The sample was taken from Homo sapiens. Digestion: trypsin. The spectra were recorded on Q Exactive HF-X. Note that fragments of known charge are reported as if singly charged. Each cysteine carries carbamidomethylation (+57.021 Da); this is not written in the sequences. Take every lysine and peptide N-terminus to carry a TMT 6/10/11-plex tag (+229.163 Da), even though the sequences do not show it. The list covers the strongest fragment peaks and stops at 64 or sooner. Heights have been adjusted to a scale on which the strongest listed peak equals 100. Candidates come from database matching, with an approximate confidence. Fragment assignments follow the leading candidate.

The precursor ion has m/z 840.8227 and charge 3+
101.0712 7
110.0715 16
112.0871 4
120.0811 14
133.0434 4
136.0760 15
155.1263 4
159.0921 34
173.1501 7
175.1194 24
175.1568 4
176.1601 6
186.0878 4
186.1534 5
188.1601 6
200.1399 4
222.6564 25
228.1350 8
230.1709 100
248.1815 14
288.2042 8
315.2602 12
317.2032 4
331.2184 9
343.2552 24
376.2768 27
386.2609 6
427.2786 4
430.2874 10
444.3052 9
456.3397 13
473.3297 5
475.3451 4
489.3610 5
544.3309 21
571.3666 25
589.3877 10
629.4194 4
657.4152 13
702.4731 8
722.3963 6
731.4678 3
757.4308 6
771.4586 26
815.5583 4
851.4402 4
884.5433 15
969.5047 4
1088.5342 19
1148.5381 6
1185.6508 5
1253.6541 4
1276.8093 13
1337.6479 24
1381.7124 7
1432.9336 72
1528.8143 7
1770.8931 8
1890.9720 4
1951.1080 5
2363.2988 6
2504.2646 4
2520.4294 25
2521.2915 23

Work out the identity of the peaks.
- y(1) +K, 376.28
- y(2) +V, 475.35
- y(3) +N, 589.39
- y(4) +I, 702.47
- y(5) +I, 815.56
- y(8) +PKY, 1432.93
- b(1) +I, 343.26
- b(2) +I, 456.34
- b(3) +N(deam), 571.37
- b(5) +AD, 757.43
- b(8) +SED, 1088.53
- a(1), 315.26
- int PKYI, 731.47
- Y immonium, 136.08
- tag ion, 230.17

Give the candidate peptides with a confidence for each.
IIN(deam)ADSEDPKYIINVK
Match confidence: confident
Alternative assignments: none found

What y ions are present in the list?
y1, y2, y3, y4, y5 and y8.

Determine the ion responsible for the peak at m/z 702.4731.
The peak at m/z 702.4731 is assigned to y(4), which represents the last 4 residues (INVK), charge 1+.

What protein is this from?
26S proteasome regulatory subunit 7 (PSMC2, P35998), residues 101 to 116.